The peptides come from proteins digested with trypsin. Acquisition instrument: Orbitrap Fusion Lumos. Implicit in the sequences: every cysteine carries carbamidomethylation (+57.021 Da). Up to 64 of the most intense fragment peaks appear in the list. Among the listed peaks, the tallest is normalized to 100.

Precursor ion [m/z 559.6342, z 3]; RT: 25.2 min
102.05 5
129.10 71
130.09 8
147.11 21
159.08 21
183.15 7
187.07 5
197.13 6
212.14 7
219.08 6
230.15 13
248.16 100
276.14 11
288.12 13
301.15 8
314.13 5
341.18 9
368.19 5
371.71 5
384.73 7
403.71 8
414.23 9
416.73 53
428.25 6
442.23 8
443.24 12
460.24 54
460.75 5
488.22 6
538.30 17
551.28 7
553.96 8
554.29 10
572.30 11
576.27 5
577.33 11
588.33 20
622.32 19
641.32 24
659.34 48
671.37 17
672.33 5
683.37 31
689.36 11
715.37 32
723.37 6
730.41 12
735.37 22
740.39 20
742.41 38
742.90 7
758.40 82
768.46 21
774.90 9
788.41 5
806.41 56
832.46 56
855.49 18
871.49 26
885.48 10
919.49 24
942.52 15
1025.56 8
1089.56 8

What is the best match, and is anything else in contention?
KGDLTGSVLAM(+15.99)KPDTK
Probability: 0.99

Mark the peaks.
129.10 (y1-H2O) | 130.09 (y1-NH3) | 147.11 (y1) | 159.08 (internal TG) | 219.08 (internal AM(+15.99)) | 230.15 (y2-H2O) | 248.16 (y2) | 276.14 (internal M(+15.99)K) | 301.15 (b3) | 314.13 (internal PDT) | 341.18 (internal KPD) | 368.19 (y6^2+) | 371.71 (y7-CH4SO^2+) | 403.71 (y7^2+) | 414.23 (b4) | 442.23 (y4-H2O) | 460.24 (y4) | 488.22 (internal M(+15.99)KPD) | 538.30 (parent-CH4SO^3+) | 553.96 (parent-NH3^3+) | 554.29 (b6-H2O) | 572.30 (b6) | 588.33 (y5) | 641.32 (b7-H2O) | 659.34 (b7) | 671.37 (y6-CH4SO) | 715.37 (b14^2+) | 730.41 (a8) | 735.37 (y6) | 740.39 (b8-H2O) | 742.41 (y7-CH4SO) | 742.90 (y15-CH4SO^2+) | 758.40 (b8) | 774.90 (y15^2+) | 806.41 (y7) | 855.49 (y8-CH4SO) | 871.49 (b9) | 919.49 (y8) | 942.52 (b10) | 1025.56 (b11-CH4SO) | 1089.56 (b11)

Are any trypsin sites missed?
The count is 1, after K1.

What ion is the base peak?
The peak at m/z 248.16 comes from y2, that is, the last 2 residues (TK), charge 1+.

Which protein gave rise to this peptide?
SusC/RagA family protein (CTM58_09530, A0A2M8TWG0), residues 118 to 133 (shared; other genes: 11).